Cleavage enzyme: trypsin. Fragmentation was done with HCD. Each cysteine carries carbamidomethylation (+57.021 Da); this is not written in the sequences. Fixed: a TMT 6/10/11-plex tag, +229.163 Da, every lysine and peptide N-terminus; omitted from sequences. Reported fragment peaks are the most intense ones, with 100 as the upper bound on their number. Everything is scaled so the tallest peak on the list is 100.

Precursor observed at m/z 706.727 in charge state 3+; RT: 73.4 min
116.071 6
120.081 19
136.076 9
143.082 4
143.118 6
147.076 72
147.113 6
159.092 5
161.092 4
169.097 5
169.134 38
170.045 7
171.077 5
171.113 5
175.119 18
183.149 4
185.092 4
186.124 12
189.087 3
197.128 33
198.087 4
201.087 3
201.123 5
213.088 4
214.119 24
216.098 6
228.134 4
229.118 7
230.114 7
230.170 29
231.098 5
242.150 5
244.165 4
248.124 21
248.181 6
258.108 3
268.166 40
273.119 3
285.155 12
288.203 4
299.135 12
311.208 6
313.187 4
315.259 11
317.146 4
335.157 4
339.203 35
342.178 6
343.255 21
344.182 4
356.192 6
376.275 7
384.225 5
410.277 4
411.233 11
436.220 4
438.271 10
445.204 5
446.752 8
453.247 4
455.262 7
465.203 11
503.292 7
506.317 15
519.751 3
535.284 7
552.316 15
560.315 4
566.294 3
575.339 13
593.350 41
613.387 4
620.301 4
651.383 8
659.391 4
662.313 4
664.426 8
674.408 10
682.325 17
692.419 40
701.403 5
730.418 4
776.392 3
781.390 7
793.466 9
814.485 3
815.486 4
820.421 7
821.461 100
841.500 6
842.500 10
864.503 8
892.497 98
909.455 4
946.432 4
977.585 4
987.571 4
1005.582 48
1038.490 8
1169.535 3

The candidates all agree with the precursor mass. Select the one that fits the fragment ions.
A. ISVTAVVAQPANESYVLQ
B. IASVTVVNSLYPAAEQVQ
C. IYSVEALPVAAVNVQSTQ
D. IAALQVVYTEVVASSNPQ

Option C.

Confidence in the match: confident, 99%
Marked peaks: 147.08 y(1), 248.12 y(2), 335.16 y(3), 343.26 b(1), 506.32 b(2), 593.35 b(3), 692.42 b(4), 821.46 b(5), 892.50 b(6), 1005.58 b(7), 230.11 y(2)-18, 231.10 y(2)-17, 317.15 y(3)-18, 445.20 y(4)-18, 575.34 b(3)-18, 674.41 b(4)-18, 987.57 b(7)-18, 315.26 a(1), 664.43 a(4), 793.47 a(5), 864.50 a(6), 977.59 a(7), 143.08 internal AA, 143.12 internal VA-28, 161.09 internal ST-28, 169.13 internal PV-28, 171.08 internal ST-18, 171.11 internal VA, 186.12 internal VN-28, 189.09 internal ST, 197.13 internal PV, 198.09 internal QS-18, 201.09 internal EA, 201.12 internal VE-28, 214.12 internal VN, 216.10 internal QS, 228.13 internal VQ, 229.12 internal VE, 242.15 internal VAA, 268.17 internal PVA, 285.16 internal AVN, 313.19 internal VNV, 339.20 internal PVAA, 342.18 internal NVQ, 356.19 internal AAVN, 384.23 internal AVNV, 438.27 internal PVAAV, 552.32 internal PVAAVN, 136.08 imm(Y), 230.17 cleaved tag